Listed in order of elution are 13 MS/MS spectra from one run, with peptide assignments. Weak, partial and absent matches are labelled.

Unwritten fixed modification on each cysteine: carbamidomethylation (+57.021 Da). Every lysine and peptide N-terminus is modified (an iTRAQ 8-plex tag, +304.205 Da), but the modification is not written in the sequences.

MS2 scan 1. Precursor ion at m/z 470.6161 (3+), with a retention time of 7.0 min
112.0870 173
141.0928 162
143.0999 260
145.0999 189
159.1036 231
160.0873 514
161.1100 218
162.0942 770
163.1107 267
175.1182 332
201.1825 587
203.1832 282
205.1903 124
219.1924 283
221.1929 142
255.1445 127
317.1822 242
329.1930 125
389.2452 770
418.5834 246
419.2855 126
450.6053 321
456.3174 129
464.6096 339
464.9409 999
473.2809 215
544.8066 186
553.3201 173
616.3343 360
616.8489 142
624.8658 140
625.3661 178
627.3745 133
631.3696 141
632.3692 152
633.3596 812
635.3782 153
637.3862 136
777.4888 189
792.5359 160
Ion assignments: nothing assigned
Interpretation: unassigned

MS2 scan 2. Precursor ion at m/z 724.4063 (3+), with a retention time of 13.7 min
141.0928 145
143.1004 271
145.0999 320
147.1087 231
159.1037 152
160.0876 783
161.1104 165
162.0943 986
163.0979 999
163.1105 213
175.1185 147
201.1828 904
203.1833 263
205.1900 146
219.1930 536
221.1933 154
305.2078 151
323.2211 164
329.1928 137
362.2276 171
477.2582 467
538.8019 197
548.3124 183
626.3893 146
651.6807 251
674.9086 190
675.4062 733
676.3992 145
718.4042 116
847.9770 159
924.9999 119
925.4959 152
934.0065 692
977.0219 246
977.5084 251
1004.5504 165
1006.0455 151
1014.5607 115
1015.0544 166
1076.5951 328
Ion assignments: b10-NH3++ = 934.0065 | b2 = 477.2582 | y7 = 1076.5951 | y7++ = 538.8019 | b5++ = 548.3124 | b1 = 362.2276 | y10++ = 847.9770 | y1 = 175.1185 | precursor-H2O+++ = 718.4042
Interpretation: GDKGEP[+15.9949]GEKGP[+15.9949]R
Estimated probability: 0.25
Alternative assignments: anything else, 0.75

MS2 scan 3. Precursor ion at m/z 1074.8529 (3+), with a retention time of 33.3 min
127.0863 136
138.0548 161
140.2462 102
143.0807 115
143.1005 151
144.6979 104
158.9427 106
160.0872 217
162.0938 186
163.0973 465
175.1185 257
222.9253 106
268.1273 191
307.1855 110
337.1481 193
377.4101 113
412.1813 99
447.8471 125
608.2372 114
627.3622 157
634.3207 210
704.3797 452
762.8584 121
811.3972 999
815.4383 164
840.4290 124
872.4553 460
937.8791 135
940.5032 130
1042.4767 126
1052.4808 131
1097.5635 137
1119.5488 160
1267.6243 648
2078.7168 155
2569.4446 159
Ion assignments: y17++ = 811.3972 | y13 = 1267.6243 | y9 = 872.4553 | b5 = 704.3797 | y1 = 175.1185 | y13++ = 634.3207 | int. GPP[+15.9949] = 268.1273 | y8 = 815.4383 | b10 = 1119.5488 | y6 = 627.3622 | y11 = 1097.5635
Interpretation: GPTGSP[+15.9949]GTSGPP[+15.9949]GSAGPP[+15.9949]GSP[+15.9949]GPQGSTGPQGIR
Estimated probability: 0.35
Alternative assignments: anything else, 0.65

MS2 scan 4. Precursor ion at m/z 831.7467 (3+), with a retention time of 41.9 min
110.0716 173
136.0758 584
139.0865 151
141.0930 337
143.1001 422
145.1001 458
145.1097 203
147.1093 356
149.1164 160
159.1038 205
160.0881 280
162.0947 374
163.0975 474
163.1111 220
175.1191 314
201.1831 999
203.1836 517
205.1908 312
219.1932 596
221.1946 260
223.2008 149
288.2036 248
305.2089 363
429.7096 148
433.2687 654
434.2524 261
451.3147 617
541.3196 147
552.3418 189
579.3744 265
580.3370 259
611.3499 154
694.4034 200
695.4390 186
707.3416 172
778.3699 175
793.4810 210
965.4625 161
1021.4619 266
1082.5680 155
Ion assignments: y1 = 451.3147 | imm. Y = 136.0758 | tag ion = 305.2089 | b7 = 1021.4619 | y3 = 579.3744 | y5 = 793.4810 | y4 = 694.4034 | b5 = 778.3699 | b4 = 707.3416
Interpretation: GGCQAQDYTGGMGIVN[+0.9840]GAK
Estimated probability: 0.75
Alternative assignments: anything else, 0.25

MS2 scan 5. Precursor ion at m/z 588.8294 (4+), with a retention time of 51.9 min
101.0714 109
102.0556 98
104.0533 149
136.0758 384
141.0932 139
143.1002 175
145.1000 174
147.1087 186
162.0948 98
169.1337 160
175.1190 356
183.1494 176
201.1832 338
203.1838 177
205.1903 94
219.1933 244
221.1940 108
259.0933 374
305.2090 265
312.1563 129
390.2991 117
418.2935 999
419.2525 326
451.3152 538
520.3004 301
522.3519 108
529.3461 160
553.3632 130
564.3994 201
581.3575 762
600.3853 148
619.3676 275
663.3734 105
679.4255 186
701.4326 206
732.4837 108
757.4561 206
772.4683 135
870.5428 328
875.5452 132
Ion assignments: b1 = 418.2935 | b2 = 581.3575 | y1 = 451.3152 | imm. Y = 136.0758 | tag ion = 305.2090 | y2 = 564.3994 | y3 = 679.4255 | y5 = 875.5452 | a2 = 553.3632 | int. PVD = 312.1563 | a1 = 390.2991 | imm. Q = 101.0714
Interpretation: LYPIAN[+0.9840]GNNQSPVDIK
Estimated probability: 0.60
Alternative assignments: LYPIANGN[+0.9840]NQSPVDIK, 0.10; LYPIANGNN[+0.9840]QSPVDIK, 0.10; anything else, 0.20

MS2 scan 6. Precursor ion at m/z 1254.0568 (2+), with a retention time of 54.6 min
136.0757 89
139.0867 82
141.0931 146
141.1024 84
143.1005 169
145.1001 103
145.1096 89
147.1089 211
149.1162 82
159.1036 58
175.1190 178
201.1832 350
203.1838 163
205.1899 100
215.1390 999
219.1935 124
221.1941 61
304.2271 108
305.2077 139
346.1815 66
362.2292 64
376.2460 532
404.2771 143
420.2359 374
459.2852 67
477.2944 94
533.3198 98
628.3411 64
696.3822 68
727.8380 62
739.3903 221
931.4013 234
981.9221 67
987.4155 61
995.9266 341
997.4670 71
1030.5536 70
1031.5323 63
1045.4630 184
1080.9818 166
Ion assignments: y2 = 215.1390 | b1 = 376.2460 | b14++ = 995.9266 | b13++ = 931.4013 | b4 = 739.3903 | b15++ = 1045.4630 | b16++ = 1080.9818 | b2 = 477.2944 | imm. Y = 136.0757 | b6 = 997.4670 | b2-H2O = 459.2852 | y3 = 346.1815 | b10++ = 727.8380 | b14-NH3++ = 987.4155
Interpretation: ATFDEEEGRDEYDEVAMPV via the M+1 peak
Estimated probability: 0.99
Molecular formula: C100[13C]7H160N25[15N]O41S
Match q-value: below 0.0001
Species: Homo sapiens

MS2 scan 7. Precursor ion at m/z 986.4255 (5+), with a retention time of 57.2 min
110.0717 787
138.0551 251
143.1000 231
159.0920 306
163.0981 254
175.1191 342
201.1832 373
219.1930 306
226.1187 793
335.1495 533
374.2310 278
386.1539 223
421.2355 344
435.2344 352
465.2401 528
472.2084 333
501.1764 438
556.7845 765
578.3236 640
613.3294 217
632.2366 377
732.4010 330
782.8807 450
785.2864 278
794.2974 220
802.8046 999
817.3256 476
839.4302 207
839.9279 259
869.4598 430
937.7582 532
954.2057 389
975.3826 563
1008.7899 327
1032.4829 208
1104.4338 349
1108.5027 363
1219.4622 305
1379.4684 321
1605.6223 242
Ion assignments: y13++ = 802.8046 | int. PQ = 226.1187 | imm. H = 110.0717 | b7++ = 556.7845 | b2 = 578.3236 | y8 = 975.3826 | y2 = 335.1495 | b21+++ = 937.7582 | b1 = 465.2401 | y6 = 817.3256 | b11++ = 782.8807 | int. DPQC = 501.1764 | b5 = 869.4598 | y4 = 632.2366 | b27+++ = 1108.5027 | b5++ = 435.2344 | y9 = 1104.4338 | y1 = 175.1191 | y3 = 472.2084 | b4 = 732.4010 | b24+++ = 1008.7899 | y11 = 1379.4684 | imm. W = 159.0920 | y10 = 1219.4622 | b12++ M+1 = 839.9279 | y13-NH3++ = 794.2974 | b8++ = 613.3294 | b25+++ = 1032.4829 | b12++ = 839.4302
Interpretation: CLPGHWGLSHDLLGCRPCDCDVGGALDPQCDEGTGQCHCR via the M+1 peak
Estimated probability: 0.99
Molecular formula: C192[13C]7H308N65[15N]O67S7
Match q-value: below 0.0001
Species: Homo sapiens

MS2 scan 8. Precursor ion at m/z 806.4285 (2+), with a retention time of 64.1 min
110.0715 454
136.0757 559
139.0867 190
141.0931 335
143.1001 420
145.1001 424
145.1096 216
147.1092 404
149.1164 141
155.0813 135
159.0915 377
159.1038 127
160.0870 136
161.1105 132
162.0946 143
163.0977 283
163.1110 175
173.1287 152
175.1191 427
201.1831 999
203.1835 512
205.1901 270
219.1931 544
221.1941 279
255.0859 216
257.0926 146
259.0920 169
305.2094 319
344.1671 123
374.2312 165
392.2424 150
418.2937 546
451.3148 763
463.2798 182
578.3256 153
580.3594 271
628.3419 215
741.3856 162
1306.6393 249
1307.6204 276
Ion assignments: y1 = 175.1191 | imm. W = 159.0915 | b2 = 463.2798 | b1 = 392.2424 | y2-NH3 = 344.1671
Interpretation: SAICIQSWWR via the M+1 peak
Estimated probability: 0.40
Alternative assignments: anything else, 0.60

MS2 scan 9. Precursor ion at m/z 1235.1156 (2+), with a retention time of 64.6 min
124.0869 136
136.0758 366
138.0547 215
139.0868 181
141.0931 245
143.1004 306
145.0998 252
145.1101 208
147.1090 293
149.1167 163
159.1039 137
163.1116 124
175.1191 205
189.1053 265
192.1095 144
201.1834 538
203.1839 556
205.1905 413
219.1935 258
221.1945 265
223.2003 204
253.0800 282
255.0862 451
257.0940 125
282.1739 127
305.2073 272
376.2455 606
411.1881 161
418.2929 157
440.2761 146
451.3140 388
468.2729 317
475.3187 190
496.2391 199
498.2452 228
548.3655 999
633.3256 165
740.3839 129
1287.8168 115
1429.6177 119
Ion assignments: b1 = 376.2455 | imm. Y = 136.0758 | y1 = 175.1191 | b2 = 475.3187
Interpretation: AVYTCNEGYQLLGEINYR via the M+2 peak
Estimated probability: 0.55
Alternative assignments: anything else, 0.45

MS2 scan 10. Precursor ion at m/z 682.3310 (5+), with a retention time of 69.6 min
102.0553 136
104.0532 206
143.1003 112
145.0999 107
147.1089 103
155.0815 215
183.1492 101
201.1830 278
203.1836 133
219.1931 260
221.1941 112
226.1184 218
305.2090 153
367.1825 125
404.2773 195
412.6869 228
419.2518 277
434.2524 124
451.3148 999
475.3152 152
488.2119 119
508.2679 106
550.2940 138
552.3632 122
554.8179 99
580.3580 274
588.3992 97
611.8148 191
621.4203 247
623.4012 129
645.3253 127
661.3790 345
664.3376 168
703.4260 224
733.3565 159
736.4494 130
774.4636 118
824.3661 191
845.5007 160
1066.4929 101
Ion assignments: y1 = 451.3148 | b1 = 419.2518 | y3 = 621.4203 | int. PGA = 226.1184 | imm. M = 104.0532 | b4 = 824.3661 | b3 = 664.3376 | tag ion = 305.2090 | b2 = 550.2940 | imm. E = 102.0553 | y4 = 736.4494 | int. PGAFD = 488.2119 | b6 = 1066.4929 | y8++ = 554.8179
Interpretation: NMNCIEMGGNPLENSGFEPGAFDGLK via the M+1 peak
Estimated probability: 0.80
Alternative assignments: NMNCIEMGGN[+0.9840]PLENSGFEPGAFDGLK, 0.05; NMNCIEMGGNPLEN[+0.9840]SGFEPGAFDGLK, 0.05
Species: Homo sapiens

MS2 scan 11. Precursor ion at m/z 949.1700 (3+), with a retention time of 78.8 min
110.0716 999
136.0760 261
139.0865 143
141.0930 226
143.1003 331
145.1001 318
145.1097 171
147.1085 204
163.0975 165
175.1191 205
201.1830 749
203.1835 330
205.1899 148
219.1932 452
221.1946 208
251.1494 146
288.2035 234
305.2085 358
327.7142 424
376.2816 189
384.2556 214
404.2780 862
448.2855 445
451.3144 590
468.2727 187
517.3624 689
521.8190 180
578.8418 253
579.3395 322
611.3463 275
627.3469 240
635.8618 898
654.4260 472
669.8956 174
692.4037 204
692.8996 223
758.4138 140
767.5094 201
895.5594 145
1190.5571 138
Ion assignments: imm. H = 110.0716 | b8++ = 635.8618 | b1 = 404.2780 | b2 = 517.3624 | y1 = 451.3144 | b3 = 654.4260 | b5++ = 448.2855 | b3++ = 327.7142 | tag ion = 305.2085 | b7++ M+1 = 579.3395 | y2 = 611.3463 | b7++ = 578.8418 | b8-NH3++ = 627.3469 | b9++ M+1 = 692.8996 | b4++ = 384.2556 | b9++ = 692.4037 | b4 = 767.5094 | a1 = 376.2816 | b6++ = 521.8190 | int. IH = 251.1494 | b5 = 895.5594 | y3 = 758.4138 | y7 = 1190.5571
Interpretation: VIHLQFNNIASITDDTFCK via the M+1 peak
Estimated probability: 0.70
Alternative assignments: anything else, 0.30

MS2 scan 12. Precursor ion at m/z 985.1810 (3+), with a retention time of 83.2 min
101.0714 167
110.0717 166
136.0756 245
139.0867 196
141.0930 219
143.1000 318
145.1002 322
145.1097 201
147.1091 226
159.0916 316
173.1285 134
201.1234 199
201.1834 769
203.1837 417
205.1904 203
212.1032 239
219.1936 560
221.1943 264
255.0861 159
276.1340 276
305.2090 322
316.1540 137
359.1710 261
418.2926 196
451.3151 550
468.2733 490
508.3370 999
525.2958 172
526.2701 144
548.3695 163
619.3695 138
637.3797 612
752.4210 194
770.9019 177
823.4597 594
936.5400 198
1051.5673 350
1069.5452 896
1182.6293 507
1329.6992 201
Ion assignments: b7 = 1069.5452 | b8 = 1182.6293 | b1 = 468.2733 | imm. W = 159.0916 | imm. Y = 136.0756 | b9 = 1329.6992 | b4 = 752.4210 | b2 = 525.2958 | imm. Q = 101.0714 | int. EGK = 619.3695
Interpretation: YGINTTDIFQTVDLWEGKNM
Estimated probability: 0.75
Alternative assignments: anything else, 0.25

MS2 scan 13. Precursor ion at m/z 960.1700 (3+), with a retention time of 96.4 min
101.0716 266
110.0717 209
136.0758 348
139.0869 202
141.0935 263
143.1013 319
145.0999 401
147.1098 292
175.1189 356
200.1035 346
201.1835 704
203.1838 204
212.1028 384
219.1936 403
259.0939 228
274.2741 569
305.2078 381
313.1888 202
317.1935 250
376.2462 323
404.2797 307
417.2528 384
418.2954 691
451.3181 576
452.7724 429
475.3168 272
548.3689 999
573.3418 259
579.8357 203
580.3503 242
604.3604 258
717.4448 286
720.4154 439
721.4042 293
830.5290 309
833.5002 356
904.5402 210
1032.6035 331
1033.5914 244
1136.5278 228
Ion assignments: b5 = 720.4154 | y1 = 175.1189 | b6 = 833.5002 | imm. Y = 136.0758 | b8 = 1032.6035 | b1 = 376.2462 | y7 = 721.4042 | b2 = 475.3168 | imm. Q = 101.0716 | y3 = 317.1935 | y11 = 1136.5278 | b7 = 904.5402 | int. IAQ = 313.1888
Interpretation: AVSSAIAQLLGEVAQGNEN[+0.9840]YAGIAAR
Estimated probability: 0.60
Alternative assignments: AVSSAIAQLLGEVAQGN[+0.9840]ENYAGIAAR, 0.25; anything else, 0.15
Species: Homo sapiens

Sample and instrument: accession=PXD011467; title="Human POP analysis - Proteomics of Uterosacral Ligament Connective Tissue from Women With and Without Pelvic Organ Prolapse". The sample is from Homo sapiens. Sample details: material: uterosacral ligament connective tissue. Digested with trypsin. The mass spectrometer used for acquisition was Q Exactive.